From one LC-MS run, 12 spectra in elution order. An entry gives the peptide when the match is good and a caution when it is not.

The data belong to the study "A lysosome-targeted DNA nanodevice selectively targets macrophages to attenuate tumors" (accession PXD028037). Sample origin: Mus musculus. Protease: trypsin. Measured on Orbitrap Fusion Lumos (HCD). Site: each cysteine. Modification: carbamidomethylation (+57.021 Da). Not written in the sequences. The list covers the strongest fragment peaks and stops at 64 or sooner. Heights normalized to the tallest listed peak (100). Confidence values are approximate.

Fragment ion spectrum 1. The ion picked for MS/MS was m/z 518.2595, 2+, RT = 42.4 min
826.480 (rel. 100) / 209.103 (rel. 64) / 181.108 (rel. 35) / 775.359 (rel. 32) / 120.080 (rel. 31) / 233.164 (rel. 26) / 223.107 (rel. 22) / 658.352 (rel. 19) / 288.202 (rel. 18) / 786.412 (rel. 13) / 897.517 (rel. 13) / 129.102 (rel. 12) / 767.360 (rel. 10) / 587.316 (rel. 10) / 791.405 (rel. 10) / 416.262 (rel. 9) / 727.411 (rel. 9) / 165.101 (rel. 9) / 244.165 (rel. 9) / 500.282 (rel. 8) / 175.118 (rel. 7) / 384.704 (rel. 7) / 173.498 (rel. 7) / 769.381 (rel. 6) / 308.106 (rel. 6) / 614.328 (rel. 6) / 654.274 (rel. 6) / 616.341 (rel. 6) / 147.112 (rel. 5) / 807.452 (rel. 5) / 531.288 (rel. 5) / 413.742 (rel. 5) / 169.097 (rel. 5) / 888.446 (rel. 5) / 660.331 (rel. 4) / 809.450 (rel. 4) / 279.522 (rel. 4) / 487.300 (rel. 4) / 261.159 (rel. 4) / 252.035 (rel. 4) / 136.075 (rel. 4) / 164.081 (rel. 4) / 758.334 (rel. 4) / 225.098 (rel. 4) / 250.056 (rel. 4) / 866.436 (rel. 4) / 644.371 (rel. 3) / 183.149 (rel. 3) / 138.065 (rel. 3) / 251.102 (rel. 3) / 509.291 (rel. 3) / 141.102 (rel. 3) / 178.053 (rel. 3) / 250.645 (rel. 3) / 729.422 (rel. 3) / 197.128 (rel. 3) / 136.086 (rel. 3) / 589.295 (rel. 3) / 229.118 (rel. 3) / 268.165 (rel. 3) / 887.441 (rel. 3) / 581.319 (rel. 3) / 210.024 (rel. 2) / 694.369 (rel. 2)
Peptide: FLDAQAENK
P(correct): 85%
Close rivals: another sequence or form (15%)
Mods: none; Intensity explained: 20%; Bonds covered: 6 of 8; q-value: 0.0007; Specificity: one end was not made by the enzyme
Annotated peaks:
immonium F	120.080
y1-18	129.102
y1	147.112
a2	233.164
b2	261.159
y5	589.295
y6	660.331
b7-17	758.334
b7	775.359
y8	888.446

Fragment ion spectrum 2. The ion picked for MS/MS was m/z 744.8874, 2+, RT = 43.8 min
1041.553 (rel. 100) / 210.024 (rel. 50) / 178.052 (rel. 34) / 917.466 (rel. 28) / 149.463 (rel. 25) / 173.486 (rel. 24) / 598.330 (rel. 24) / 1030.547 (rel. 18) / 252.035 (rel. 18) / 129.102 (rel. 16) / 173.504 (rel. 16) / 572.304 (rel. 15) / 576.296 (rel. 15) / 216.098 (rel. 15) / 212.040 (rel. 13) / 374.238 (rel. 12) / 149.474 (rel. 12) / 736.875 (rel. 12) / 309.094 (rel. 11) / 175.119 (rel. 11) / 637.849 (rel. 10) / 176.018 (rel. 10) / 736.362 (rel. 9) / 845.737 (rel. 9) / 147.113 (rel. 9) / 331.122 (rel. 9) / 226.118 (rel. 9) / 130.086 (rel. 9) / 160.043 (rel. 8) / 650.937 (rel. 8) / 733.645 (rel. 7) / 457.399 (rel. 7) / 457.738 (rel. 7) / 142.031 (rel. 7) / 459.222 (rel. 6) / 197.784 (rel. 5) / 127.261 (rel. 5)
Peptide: SQDKLNQVSN[Deamidated]NIK
P(correct): 95%
Mods: deamidation on N10; Intensity explained: 27%; Bonds covered: 7 of 12; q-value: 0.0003
Annotated peaks:
y1-18	129.102
y1-17	130.086
y1	147.113
b2	216.098
b3	331.122
y3	374.238
b4	459.222
b5	572.304
y5	576.296
prec-17^2	736.362
y8	917.466
y9	1030.547

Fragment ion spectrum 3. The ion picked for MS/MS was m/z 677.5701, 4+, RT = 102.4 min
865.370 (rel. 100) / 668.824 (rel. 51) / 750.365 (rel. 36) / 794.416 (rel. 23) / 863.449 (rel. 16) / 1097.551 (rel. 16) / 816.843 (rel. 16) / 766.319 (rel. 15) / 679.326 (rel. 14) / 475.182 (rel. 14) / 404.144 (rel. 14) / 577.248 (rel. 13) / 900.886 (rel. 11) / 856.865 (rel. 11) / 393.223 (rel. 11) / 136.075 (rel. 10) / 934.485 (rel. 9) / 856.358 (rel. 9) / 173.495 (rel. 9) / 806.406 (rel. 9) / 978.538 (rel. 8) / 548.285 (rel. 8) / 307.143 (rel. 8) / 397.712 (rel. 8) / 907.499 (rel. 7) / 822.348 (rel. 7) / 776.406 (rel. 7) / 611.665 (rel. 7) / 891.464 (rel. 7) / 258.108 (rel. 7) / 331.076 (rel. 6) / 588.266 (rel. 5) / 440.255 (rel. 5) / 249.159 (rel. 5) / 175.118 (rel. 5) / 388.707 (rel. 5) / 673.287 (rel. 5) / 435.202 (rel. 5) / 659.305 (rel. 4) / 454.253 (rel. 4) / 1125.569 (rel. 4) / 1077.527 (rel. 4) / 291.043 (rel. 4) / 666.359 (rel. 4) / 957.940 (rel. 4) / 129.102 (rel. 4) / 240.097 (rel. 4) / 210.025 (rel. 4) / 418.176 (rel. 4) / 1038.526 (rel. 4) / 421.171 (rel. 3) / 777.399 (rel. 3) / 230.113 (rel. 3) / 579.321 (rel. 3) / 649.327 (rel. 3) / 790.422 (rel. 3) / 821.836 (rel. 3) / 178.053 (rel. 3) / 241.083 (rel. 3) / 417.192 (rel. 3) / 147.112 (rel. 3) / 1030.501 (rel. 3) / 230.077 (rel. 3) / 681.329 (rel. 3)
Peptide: LSHLGASQLAPTGEGDELSGQEDAFR with a sodium ion in place of a proton (+21.982 Da) (unlocalised)
P(correct): 40%
Close rivals: another sequence or form (60%)
Annotated peaks:
y1	175.118
int. QE-28	230.113
int. QE-18	240.097
int. QE	258.108
b8-18^2	388.707
y3	393.223
b8^2	397.712
b9^2	454.253
b6	579.321
b7	666.359
y12^2	673.287
y14^2	766.319
b8-18	776.406
b8	794.416
y15^2	816.843
y16-18^2	856.358
y16-18^2 iso1	856.865
y16^2	865.370
y17^2	900.886
b9	907.499
b10	978.538

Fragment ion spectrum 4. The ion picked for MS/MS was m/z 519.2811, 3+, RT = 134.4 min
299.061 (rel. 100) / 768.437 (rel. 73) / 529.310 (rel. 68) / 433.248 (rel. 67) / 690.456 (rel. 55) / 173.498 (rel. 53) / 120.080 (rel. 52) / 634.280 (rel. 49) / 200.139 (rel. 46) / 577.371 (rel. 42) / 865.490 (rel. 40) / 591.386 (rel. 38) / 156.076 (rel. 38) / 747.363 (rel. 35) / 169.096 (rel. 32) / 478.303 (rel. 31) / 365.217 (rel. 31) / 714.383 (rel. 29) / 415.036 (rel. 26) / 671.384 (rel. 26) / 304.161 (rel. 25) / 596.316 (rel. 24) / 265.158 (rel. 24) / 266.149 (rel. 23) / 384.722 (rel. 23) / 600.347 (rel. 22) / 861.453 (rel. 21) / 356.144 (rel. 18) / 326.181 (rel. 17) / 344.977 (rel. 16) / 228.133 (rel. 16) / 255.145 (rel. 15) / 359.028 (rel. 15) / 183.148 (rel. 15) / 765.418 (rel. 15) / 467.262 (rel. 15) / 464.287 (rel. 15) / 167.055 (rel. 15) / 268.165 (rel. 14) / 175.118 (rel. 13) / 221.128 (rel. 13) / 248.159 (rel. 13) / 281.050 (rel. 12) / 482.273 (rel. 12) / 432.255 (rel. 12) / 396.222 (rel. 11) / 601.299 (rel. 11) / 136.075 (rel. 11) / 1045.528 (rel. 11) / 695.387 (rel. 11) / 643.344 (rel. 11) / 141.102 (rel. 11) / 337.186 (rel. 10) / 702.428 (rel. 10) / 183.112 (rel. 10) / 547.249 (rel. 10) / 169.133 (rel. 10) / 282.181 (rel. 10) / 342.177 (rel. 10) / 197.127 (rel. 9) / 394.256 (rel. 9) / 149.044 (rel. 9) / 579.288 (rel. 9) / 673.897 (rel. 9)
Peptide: NLPAINALISQDER picked at isotope +2
P(correct): 90%
Mods: none; Intensity explained: 14%; Bonds covered: 8 of 13; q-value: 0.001
Annotated peaks:
y1	175.118
a2	200.139
b2	228.133
y2	304.161
b4	396.222
y4	547.249
y5	634.280
y6	747.363
y9	1045.528

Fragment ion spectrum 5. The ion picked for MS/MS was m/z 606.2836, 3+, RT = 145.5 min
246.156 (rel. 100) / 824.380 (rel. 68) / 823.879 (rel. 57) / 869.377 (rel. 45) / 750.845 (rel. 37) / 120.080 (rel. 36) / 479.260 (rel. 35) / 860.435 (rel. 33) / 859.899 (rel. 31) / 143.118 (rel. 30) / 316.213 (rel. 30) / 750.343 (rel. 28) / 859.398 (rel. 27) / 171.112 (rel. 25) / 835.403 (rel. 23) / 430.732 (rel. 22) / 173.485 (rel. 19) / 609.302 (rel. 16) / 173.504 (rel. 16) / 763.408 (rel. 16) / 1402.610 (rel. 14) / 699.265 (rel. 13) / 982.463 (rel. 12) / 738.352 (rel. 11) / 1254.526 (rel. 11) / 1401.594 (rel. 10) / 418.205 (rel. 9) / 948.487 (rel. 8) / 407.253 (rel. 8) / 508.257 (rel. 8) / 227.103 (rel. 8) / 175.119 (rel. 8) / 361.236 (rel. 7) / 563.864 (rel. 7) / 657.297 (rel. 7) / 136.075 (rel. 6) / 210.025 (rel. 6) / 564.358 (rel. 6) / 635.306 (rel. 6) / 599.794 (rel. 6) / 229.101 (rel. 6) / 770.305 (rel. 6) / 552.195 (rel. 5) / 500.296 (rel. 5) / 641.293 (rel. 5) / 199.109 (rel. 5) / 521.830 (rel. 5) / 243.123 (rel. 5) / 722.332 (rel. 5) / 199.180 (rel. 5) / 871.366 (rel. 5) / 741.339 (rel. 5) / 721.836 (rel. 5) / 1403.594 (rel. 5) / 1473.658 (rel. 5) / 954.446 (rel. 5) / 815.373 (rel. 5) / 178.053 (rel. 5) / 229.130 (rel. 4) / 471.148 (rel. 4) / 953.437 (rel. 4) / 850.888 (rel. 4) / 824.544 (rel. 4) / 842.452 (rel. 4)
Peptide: VAFGEDIDLPETFDAR plus a sodium ion in place of a proton (+21.982 Da), site not determined
P(correct): 90%
Annotated peaks:
immonium F	120.080
a2	143.118
b2	171.112
y1	175.119
int. PE-28	199.109
int. PE	227.103
y2-17	229.130
y2	246.156
y7^2	418.205
y4	508.257
y10^2	599.794
y5	609.302
y11^2	657.297
y12^2	721.836
y12^2 iso1	722.332
y6	738.352
y13-18^2	741.339
y13^2	750.343
y13^2 iso1	750.845
y14-17^2	815.373
y14^2	823.879
y14^2 iso1	824.380
y7	835.403
y15-17^2	850.888
y15^2	859.398
y15^2 iso1	859.899
b8	869.377
y8	948.487
b9	982.463

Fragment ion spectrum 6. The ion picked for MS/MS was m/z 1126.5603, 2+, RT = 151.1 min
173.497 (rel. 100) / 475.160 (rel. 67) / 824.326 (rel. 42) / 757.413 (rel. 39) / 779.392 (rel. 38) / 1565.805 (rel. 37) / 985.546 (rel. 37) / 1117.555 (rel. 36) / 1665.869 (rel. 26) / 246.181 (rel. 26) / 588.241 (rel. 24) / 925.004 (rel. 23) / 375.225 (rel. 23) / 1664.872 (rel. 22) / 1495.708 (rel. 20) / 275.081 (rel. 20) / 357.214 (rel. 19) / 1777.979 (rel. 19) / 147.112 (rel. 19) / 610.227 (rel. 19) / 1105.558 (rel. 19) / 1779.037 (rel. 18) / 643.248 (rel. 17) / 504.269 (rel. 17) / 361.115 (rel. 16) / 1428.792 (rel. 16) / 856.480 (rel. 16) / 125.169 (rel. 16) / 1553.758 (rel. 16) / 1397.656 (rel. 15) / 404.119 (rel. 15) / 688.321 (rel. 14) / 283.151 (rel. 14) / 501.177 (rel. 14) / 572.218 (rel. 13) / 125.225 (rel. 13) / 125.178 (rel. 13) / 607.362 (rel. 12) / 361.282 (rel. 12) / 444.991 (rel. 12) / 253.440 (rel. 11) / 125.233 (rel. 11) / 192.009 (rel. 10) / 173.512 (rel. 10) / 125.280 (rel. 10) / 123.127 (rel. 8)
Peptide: GGCEAIVDTGTSLLVGPVEEVK and a sodium ion in place of a proton (+21.982 Da), position not fixed by the fragments
P(correct): 90%
Annotated peaks:
y1	147.112
y2	246.181
b3	275.081
y3-18	357.214
int. CEA	361.115
y3	375.225
b4	404.119
b5	475.160
y4	504.269
b6	588.241
y7	757.413
b8	824.326
y8	856.480
y18^2	925.004
prec-18^2	1117.555
y14	1428.792
b15	1495.708
y15	1565.805
y16	1664.872
y16 iso1	1665.869
y17	1777.979

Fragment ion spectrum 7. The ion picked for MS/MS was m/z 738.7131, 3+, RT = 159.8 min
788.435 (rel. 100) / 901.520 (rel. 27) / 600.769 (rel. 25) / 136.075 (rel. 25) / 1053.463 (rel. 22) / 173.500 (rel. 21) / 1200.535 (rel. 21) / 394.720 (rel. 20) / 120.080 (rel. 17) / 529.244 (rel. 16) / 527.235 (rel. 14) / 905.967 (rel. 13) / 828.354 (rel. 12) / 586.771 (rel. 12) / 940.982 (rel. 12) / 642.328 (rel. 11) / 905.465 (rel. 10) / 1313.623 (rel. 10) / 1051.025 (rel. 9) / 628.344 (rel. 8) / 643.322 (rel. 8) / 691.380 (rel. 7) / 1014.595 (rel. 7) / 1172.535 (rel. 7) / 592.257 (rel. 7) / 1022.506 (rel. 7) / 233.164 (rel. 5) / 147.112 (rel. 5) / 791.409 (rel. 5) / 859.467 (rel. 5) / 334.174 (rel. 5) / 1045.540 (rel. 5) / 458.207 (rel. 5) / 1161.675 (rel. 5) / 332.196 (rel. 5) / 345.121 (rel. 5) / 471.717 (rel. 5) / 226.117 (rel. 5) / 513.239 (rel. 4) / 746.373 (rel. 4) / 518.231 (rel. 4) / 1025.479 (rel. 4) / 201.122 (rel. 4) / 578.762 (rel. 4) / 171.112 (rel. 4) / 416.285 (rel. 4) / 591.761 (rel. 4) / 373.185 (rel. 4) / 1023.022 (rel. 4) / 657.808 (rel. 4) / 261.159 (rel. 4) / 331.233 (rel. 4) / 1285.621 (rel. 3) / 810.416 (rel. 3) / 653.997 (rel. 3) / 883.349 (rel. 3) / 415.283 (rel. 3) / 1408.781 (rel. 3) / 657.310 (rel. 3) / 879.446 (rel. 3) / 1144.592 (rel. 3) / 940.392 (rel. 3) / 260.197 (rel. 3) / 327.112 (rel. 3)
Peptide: LGYAGNTEPQFIIPSCIAIK + a sodium ion in place of a proton (+21.982 Da) (site open)
P(correct): 90%
Annotated peaks:
immonium F	120.080
immonium Y	136.075
y1	147.112
b2	171.112
int. PQ	226.117
int. FI-28	233.164
y2	260.197
int. FI	261.159
int. PSC-18	327.112
y3	331.233
b3	334.174
int. PSC	345.121
int. PQF	373.185
y7^2	394.720
int. IPSC	458.207
int. PSCIA	529.244
int. PSCIAI	642.328
y6	691.380
y7	788.435
b8	828.354
y8	901.520
y16^2	905.465
y16^2 iso1	905.967
y17^2	940.982
y9	1014.595
y18^2	1022.506
y19^2	1051.025
b10	1053.463
y10	1161.675
a11	1172.535
b11	1200.535
a12	1285.621
b12	1313.623

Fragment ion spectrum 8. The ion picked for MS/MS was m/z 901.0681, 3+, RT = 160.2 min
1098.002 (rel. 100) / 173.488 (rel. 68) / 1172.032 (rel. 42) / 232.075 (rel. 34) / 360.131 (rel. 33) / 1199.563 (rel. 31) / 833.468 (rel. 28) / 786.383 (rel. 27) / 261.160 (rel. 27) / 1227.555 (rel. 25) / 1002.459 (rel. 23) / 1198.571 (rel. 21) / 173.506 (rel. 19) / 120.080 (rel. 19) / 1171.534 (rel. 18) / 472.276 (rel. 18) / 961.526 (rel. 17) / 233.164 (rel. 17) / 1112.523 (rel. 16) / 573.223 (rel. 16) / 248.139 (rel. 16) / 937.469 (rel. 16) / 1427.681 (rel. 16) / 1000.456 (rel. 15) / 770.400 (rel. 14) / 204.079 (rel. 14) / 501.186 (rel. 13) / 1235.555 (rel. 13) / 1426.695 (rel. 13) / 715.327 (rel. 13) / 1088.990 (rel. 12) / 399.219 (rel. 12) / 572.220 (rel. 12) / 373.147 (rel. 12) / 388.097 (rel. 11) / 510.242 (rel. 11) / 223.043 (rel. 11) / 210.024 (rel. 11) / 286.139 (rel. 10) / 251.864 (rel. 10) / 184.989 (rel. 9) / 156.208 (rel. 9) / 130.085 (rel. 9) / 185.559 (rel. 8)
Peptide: ACQFPVSLLEECSGVTDANFGYSK plus a sodium ion in place of a proton (+21.982 Da), site not determined
P(correct): 40%
Close rivals: another sequence or form (60%)
Annotated peaks:
immonium F	120.080
y1-17	130.085
a2	204.079
b2	232.075
b3	360.131
y7	786.383
y9	1002.459
y20-18^2	1088.990
y20^2	1098.002
y21^2	1171.534
y21^2 iso1	1172.032
y12-18	1227.555
y22^2	1235.555

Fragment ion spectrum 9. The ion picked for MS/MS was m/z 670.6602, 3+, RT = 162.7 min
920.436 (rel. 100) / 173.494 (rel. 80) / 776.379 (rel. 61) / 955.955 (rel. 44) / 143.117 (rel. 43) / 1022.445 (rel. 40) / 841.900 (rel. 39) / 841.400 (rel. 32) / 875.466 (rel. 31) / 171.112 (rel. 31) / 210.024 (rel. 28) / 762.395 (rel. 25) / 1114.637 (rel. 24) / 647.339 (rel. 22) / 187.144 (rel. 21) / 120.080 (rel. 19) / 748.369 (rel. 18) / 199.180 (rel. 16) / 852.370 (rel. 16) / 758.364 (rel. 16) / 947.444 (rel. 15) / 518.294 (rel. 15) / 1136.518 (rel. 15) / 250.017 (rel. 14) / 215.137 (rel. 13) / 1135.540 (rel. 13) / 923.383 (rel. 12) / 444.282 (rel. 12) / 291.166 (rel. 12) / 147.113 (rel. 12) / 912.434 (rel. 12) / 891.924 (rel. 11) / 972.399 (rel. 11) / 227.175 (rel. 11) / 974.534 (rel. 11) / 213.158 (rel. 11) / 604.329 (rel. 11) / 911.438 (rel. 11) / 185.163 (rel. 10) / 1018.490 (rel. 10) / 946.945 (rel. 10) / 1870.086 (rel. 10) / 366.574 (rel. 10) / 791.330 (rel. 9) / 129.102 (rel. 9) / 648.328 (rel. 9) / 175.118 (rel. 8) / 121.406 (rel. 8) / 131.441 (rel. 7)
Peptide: VAGTGEGGLEELVEELNSGK, carrying a sodium ion in place of a proton (+21.982 Da) at an undetermined site
P(correct): 90%
Annotated peaks:
y1-18	129.102
a2	143.117
y1	147.113
b2	171.112
int. LV	213.158
y3	291.166
y5	518.294
y6	647.339
y14^2	748.369
y7-18	758.364
y7	776.379
y16^2	841.400
y16^2 iso1	841.900
y17^2	891.924
y18-18^2	911.438
y18^2	920.436
y19-18^2	946.945
y19-17^2	947.444
y19^2	955.955
b11	1022.445
b12	1135.540

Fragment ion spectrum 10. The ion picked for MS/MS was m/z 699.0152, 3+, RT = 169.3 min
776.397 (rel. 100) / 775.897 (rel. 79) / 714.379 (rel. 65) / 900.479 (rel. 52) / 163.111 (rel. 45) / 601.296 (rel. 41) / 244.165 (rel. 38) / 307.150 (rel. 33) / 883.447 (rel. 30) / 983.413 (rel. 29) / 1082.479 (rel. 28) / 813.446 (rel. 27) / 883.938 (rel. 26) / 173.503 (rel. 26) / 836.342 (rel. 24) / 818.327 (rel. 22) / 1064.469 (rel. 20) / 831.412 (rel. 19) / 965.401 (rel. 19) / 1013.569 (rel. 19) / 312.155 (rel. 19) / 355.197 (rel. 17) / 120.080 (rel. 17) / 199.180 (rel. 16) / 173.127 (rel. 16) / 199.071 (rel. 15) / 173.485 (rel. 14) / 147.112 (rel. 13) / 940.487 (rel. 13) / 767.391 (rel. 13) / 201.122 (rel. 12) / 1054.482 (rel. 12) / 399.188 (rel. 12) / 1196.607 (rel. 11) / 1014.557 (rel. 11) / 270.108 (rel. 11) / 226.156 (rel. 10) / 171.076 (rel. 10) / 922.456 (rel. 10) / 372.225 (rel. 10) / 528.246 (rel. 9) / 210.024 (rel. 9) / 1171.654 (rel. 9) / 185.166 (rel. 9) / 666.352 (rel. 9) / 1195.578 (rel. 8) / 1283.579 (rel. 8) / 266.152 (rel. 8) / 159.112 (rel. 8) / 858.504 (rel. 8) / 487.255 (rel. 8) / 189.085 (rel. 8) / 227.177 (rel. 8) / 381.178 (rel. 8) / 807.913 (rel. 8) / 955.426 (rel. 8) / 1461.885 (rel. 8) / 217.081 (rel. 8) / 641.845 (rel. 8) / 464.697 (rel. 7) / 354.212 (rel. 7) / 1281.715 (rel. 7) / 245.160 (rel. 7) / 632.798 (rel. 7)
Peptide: ESLSQPGDFVLSVLNDQPK and a sodium ion in place of a proton (+21.982 Da), position not fixed by the fragments
P(correct): 90%
Annotated peaks:
immonium F	120.080
y1	147.112
int. SL-28	173.127
a2	189.085
b2-18	199.071
int. SL	201.122
b2	217.081
y2-18	226.156
y2	244.165
b3-18	312.155
y3-18	354.212
y3-17	355.197
y3	372.225
b4-18	399.188
y4	487.255
y5	601.296
y6	714.379
y14-17^2	767.391
y14^2	775.897
y14^2 iso1	776.397
y7	813.446
b8-18	818.327
y15-17^2	831.412
b8	836.342
y16^2	883.447
y8	900.479
b9-18	965.401
b9	983.413
y9	1013.569
a10	1054.482
b10-18	1064.469
b10	1082.479
b11	1195.578

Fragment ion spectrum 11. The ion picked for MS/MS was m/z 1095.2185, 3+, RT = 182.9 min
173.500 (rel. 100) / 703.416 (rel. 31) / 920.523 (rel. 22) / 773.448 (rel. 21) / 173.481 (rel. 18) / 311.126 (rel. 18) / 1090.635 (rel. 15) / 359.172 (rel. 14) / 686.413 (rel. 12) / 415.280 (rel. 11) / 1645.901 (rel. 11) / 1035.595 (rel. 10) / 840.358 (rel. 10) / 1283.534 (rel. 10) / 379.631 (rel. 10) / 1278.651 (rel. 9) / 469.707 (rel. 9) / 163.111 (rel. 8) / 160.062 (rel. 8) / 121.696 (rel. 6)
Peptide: VVCEYPETGQTLELNPNFTGLFSPLTSLR picked at isotope +1
P(correct): 60%
Close rivals: another sequence or form (40%)
Annotated peaks:
b3	359.172
y6	686.413
y7	773.448
y8	920.523
y10	1090.635
y15-18	1645.901

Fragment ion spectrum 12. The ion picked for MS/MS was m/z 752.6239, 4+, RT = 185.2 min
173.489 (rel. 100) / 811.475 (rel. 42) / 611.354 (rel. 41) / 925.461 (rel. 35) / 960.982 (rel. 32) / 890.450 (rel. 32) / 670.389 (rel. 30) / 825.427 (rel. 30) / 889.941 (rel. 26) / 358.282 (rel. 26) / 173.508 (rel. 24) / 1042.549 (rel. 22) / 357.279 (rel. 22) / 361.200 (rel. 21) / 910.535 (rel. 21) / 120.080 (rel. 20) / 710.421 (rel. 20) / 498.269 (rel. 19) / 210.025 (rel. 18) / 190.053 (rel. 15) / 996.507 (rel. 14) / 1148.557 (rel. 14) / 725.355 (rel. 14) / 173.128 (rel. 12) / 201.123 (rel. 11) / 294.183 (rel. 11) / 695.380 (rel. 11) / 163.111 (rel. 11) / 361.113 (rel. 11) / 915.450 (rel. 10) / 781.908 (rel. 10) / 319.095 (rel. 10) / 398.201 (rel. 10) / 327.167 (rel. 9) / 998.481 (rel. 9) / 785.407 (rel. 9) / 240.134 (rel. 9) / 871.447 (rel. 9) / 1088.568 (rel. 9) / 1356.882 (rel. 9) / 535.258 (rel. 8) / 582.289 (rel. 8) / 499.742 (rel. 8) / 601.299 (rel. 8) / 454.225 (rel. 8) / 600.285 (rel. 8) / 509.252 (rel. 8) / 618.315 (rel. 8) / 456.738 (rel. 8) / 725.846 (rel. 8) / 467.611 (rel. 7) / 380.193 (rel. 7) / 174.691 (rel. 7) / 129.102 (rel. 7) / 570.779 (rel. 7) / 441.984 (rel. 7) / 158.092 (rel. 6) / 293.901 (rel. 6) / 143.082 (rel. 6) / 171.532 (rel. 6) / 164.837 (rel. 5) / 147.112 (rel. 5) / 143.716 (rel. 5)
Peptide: TGPAATTLSDTAAAESLVDSSEVTVIGFFK with a sodium ion in place of a proton (+21.982 Da) (unlocalised)
P(correct): 90%
Annotated peaks:
immonium F	120.080
y1-18	129.102
int. AA	143.082
y1	147.112
int. LS-28	173.128
int. LS	201.123
int. PAA	240.134
y2	294.183
b4	327.167
b5-18	380.193
b5	398.201
y4	498.269
b7-18	582.289
y5	611.354
y11^2	618.315
b8-18	695.380
y6	710.421
y13^2	725.355
y14^2	781.908
y7	811.475
y15^2	825.427
y16^2	889.941
y16^2 iso1	890.450
y8	910.535
b10	915.450
y17^2	925.461
y18^2	960.982
y19^2	996.507
b11-18	998.481